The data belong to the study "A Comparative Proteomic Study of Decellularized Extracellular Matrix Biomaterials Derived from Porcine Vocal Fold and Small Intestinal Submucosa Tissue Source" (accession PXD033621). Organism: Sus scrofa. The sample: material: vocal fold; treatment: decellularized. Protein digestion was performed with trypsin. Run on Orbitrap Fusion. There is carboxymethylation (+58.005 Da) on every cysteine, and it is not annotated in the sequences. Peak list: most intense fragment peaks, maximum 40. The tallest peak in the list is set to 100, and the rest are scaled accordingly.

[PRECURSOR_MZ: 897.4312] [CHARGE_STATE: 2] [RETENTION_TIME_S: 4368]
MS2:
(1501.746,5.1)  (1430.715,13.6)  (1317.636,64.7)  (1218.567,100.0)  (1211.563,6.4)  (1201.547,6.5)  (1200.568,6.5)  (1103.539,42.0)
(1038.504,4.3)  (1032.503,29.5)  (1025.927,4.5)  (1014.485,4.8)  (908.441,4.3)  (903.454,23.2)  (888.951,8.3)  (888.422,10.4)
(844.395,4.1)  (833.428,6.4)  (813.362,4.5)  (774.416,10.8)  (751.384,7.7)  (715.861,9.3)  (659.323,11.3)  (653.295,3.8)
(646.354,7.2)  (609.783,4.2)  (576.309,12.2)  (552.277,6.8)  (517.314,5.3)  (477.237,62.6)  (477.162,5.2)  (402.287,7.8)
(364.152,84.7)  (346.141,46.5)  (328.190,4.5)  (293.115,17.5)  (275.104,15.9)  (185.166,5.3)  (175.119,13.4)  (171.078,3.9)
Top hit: [Formyl]-YTALVDAEEQEDVKR [0.85]
Mods: formylation on the N-terminus
Molecular formula: C76H120N20O30
Precursor mass error: -0.0 ppm
Share of listed intensity explained: 91%
Bond coverage: 12 of 14
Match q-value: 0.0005
Organism: Sus scrofa
Measured neutral mass: 1792.848 Da
Residues the ladder does not order: Y1-T2, V13-K14
Explained peaks: 175.119 (y1 +R) | 402.287 (y3 +VK) | 517.314 (y4 +D) | 646.354 (y5 +E) | 774.416 (y6 +Q) | 903.454 (y7 +E) | 1032.503 (y8 +E) | 1103.539 (y9 +A) | 552.277 (y9++) | 1218.567 (y10 +D) | 609.783 (y10++) | 1317.636 (y11 +V) | 659.323 (y11++) | 1430.715 (y12 +L) | 715.861 (y12++) | 1501.746 (y13 +A) | 751.384 (y13++) | 293.115 (b2 +[Formyl]-YT) | 364.152 (b3 +A) | 477.237 (b4 +L) | 576.309 (b5 +V) | 1014.485 (y8-H2O) | 1200.568 (y10-H2O) | 1201.547 (y10-NH3) | 275.104 (b2-H2O) | 346.141 (b3-H2O) | 888.422 (prec-H2O++) | 328.190 (int LVD)